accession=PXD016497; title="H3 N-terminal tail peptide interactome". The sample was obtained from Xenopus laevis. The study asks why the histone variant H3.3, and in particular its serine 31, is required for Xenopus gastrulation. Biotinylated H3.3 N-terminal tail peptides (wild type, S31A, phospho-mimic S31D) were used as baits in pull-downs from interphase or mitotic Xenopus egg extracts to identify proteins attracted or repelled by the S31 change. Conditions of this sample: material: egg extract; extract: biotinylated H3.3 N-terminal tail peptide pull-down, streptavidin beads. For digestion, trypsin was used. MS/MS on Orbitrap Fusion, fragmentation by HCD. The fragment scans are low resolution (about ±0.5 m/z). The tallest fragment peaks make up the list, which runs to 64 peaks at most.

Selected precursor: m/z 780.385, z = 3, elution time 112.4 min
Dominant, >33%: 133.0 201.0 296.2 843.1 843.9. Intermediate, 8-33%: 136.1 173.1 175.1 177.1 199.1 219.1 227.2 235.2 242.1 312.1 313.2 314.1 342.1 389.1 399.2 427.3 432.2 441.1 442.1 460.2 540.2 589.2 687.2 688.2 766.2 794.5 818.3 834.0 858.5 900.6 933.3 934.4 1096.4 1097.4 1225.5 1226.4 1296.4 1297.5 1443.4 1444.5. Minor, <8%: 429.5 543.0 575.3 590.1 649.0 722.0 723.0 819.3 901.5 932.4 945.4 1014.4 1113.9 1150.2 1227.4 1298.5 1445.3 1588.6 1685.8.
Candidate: ISLLLDPGSFAEYDMFVEHR
Match confidence: 99%
Modified residues: none | Molecular formula: C107H159N25O32S | Calculated mass: 2338.1304 Da | Matched intensity: 60% | Backbone bonds with an ion: 17 of 19 | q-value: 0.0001 | Observed mass: 2338.133 Da | Order taken from the database: L5-D6, S9-F10
Peak assignments:
175.1 → y1+
312.1 → y2+
441.1 → y3+
540.2 → y4+
687.2 → y5+
818.3 → y6+
933.3 → y7+
1096.4 → y8+
1225.5 → y9+
1296.4 → y10+
649.0 → y10++
766.2 → y12++
794.5 → y13++
843.1 → y14++
1113.9 → y19++
201.0 → b2+
314.1 → b3+
427.3 → b4+
1014.4 → b18++
834.0 → y14-H2O++
296.2 → b3-H2O+
173.1 → a2+
399.2 → a4+
900.6 → b16++ or y15++
136.1 → Imm-Y
442.1 → y3+ iso1
819.3 → y6+ iso1
934.4 → y7+ iso1
1097.4 → y8+ iso1
1226.4 → y9+ iso1
1297.5 → y10+ iso1